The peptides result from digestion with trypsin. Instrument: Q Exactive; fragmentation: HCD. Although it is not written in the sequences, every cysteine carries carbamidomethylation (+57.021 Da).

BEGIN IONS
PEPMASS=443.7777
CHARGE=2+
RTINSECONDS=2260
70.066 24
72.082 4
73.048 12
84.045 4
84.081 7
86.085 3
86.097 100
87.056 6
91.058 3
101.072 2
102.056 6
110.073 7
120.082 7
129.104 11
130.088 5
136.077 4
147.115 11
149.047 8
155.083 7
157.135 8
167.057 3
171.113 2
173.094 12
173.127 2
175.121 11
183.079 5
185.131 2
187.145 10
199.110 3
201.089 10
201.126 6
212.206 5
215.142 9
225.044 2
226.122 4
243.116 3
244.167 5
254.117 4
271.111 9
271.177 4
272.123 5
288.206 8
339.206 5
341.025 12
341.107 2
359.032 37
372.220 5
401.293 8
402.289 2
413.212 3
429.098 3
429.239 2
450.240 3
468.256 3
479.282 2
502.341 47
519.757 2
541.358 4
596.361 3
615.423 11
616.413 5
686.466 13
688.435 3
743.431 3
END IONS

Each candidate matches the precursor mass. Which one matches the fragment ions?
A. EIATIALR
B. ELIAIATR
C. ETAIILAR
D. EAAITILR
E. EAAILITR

Option D: EAAITILR.

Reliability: 99%
Identified fragments:
175.121 y(1)
288.206 y(2)
401.293 y(3)
502.341 y(4)
615.423 y(5)
686.466 y(6)
201.089 b(2)
272.123 b(3)
271.177 y(2)-NH3
183.079 b(2)-H2O
254.117 b(3)-H2O
468.256 b(5)-H2O
102.056 a(1)
173.094 a(2)
157.135 AI-CO internal
185.131 AI internal
187.145 IT-CO internal
215.142 IT internal
84.045 E-H2O immonium
86.097 L/I immonium